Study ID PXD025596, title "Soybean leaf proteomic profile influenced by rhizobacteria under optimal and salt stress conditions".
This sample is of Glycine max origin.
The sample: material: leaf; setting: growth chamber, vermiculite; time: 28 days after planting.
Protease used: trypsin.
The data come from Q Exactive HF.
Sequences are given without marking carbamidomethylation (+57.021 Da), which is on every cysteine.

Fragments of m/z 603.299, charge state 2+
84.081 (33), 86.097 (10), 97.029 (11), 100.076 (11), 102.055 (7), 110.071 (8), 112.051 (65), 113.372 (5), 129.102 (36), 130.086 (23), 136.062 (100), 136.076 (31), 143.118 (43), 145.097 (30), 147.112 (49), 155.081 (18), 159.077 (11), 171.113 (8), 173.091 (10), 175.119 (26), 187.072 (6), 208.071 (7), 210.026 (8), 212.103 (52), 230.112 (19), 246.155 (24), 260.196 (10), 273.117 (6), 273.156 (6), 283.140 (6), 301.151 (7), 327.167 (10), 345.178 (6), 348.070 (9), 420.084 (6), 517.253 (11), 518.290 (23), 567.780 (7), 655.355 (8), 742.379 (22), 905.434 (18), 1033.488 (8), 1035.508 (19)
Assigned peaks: b3-H2O 212.103, y1 147.112, y1-H2O 129.102, imm. K-NH3 84.081, imm. Y 136.076, a2 145.097, y5 518.290, y1-NH3 130.086, y7 742.379, b3 230.112, y8 905.434, b2-H2O 155.081, y10++ 517.253, int(TG) 159.077, b2 173.091, y6 655.355, y10 1033.488, imm. H 110.071, y11++ 567.780, b4 301.151, int(SQG) 273.117, b4-H2O 283.140, a4 273.156
Shortlist:
* ATGAYSHSQGVK (prob. 99%)
Modified residues: none | Share of listed intensity explained: 53% | Bond coverage: 8 of 11 | Observed mass: 1204.583 Da | Stretches of unproven order: S8-V11